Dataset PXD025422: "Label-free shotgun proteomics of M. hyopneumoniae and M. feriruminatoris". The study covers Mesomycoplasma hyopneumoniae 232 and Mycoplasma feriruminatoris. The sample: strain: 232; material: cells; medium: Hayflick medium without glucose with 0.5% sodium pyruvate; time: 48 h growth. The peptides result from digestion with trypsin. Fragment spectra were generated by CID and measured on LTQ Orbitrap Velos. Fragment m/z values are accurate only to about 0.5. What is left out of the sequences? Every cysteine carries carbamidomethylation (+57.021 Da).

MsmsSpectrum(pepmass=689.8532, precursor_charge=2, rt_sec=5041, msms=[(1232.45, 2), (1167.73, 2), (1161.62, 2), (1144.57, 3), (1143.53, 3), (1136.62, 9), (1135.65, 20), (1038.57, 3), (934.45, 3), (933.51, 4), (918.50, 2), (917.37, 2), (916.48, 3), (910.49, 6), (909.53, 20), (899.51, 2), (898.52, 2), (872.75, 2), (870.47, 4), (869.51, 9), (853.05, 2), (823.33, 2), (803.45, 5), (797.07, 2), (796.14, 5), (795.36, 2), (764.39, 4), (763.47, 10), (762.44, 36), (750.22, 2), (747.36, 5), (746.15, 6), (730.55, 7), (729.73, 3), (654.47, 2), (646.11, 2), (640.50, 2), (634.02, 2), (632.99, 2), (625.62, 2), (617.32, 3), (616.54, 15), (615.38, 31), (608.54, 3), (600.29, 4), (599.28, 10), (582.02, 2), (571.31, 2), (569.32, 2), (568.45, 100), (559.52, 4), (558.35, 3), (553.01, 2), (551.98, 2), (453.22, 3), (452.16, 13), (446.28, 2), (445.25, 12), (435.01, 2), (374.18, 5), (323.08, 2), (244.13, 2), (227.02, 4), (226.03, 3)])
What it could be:
  ENPEFFGINIAK, probability 99%
Mods: none; Precursor error: -0.7 ppm; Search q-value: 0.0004; Protein: ABC3 transporter permease C-terminal domain-containing protein (mhp452, Q600K3); Organism: Mesomycoplasma hyopneumoniae; Precursor neutral mass: 1377.692 Da; Order not fixed by the main ion series: E1-N2, N9-I10, A11-K12
Fragment matches: 226.03: b2-H2O; 227.02: b2-NH3; 244.13: b2; 323.08: b3-H2O; 445.25: y4; 446.28: y4 M+1; 452.16: b4-H2O; 558.35: y5; 568.45: y10++; 599.28: b5-H2O; 615.38: y6; 616.54: y6 M+1; 762.44: y7; 763.47: y7 M+1; 803.45: b7-H2O; 909.53: y8; 910.49: y8 M+1; 916.48: b8-H2O; 934.45: b8; 1038.57: y9; 1135.65: y10; 1136.62: y10 M+1; 1143.53: b10-H2O; 1161.62: b10